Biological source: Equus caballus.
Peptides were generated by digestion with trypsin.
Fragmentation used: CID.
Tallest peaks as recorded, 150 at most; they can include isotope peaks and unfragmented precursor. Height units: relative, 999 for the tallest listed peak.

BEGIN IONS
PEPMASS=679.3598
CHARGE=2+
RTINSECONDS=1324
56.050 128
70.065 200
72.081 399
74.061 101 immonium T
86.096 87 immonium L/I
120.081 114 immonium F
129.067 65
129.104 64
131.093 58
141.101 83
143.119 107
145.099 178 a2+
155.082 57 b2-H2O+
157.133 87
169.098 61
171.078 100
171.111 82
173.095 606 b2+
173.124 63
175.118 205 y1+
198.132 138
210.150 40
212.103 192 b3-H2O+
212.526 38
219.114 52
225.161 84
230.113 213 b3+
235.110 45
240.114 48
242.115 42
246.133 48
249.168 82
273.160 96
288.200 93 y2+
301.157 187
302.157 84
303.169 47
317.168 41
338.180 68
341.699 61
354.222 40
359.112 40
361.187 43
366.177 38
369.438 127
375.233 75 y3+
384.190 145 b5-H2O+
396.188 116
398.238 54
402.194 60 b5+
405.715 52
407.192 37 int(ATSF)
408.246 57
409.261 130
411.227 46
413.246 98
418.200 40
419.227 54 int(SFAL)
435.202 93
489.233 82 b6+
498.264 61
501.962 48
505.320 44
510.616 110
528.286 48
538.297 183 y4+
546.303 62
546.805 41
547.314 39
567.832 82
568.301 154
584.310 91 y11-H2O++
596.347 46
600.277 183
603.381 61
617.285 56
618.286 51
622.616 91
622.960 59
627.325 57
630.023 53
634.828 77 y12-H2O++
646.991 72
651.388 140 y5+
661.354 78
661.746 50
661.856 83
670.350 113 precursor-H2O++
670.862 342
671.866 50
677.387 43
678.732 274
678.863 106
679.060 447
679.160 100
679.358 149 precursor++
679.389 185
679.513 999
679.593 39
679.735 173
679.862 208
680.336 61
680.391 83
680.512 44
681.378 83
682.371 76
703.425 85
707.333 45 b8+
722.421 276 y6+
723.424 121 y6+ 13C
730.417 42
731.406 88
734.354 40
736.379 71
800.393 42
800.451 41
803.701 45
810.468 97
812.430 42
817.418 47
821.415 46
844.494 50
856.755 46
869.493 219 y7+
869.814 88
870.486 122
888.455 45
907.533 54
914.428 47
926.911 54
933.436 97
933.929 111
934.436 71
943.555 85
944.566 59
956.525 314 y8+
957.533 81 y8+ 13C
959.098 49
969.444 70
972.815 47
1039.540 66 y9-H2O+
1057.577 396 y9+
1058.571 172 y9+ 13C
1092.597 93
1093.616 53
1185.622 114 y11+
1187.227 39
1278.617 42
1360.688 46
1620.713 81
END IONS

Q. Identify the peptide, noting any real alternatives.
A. ATGATSFALYSLR
Reliability: 0.99

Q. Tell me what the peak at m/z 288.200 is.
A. The peak at m/z 288.200 belongs to y2+, i.e. the last 2 residues (LR), charge 1+.

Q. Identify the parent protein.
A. Chromosome 1 C15orf48 homolog (A0A9R1SP88), residues 82 to 94; it is shared, with other genes numbering 2.

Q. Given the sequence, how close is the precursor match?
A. The mass error is +0.9 ppm, as the calculated m/z is 679.3592.